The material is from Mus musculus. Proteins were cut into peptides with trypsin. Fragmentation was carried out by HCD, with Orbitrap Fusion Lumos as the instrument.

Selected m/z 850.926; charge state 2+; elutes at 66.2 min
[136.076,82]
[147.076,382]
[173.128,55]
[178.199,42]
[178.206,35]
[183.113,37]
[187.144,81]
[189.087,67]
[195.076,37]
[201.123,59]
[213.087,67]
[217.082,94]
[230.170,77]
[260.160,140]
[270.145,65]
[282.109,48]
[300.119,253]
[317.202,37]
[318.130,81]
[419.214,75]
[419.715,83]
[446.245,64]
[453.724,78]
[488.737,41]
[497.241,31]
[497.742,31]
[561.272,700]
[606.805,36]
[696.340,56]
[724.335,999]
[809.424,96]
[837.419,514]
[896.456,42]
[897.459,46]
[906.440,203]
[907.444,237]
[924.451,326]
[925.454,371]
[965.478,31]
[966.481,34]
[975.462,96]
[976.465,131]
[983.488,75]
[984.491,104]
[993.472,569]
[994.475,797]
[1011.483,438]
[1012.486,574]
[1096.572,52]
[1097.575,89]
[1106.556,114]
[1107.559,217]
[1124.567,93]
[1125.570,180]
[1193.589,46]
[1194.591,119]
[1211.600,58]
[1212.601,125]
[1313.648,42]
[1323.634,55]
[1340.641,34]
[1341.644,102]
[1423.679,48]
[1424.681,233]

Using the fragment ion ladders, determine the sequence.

In neutral form, the 2+ precursor at m/z 850.926 has a mass of 1699.837 Da.

b-ion series, N-terminus onward, starting at 1.007 (a proton):
b1 317.202: +316.195 = S with the terminal +229.16
b2 446.245: +129.043 = E
b3 561.272: +115.027 = D
b4 724.335: +163.063 = Y
b5 837.419: +113.084 = L/I
b6 924.451: +87.032 = S
b7 1011.483: +87.032 = S
b8 1124.567: +113.084 = L/I
b9 1211.600: +87.033 = S
b10 1340.641: +129.041 = E
Delta (MH+ - H2O - last b): 342.19 = a mass that would fit R + W

Putting the steps together: [TMT6plex]-SEDYLSSLSE[342.19 Da]. This is not a full sequence. L is written for L/I.

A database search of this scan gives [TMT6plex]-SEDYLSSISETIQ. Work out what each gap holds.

342.19 Da is TIQ, whose residues add up to 342.190.
Total: 1699.836 Da calculated, 1699.837 Da from the precursor.

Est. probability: 0.99
Fragment assignments: 136.08 (imm Y), 147.08 (y_1), 173.13 (internal LS-CO), 183.11 (internal LS-H2O), 189.09 (internal SE-CO), 201.12 (internal LS), 217.08 (internal SE), 230.17 (cleaved tag), 260.16 (y_2), 300.12 (internal SET-H2O), 317.20 (b_1), 318.13 (internal SET), 446.25 (b_2), 561.27 (b_3), 696.34 (a_4), 724.34 (b_4), 809.42 (a_5), 837.42 (b_5), 896.46 (a_6), 897.46 (a_6+i), 906.44 (b_6-H2O), 924.45 (b_6), 925.45 (b_6+i), 983.49 (a_7), 993.47 (b_7-H2O), 1011.48 (b_7), 1096.57 (a_8), 1106.56 (b_8-H2O), 1124.57 (b_8), 1193.59 (b_9-H2O), 1211.60 (b_9), 1340.64 (b_10), 1423.68 (b_11-H2O)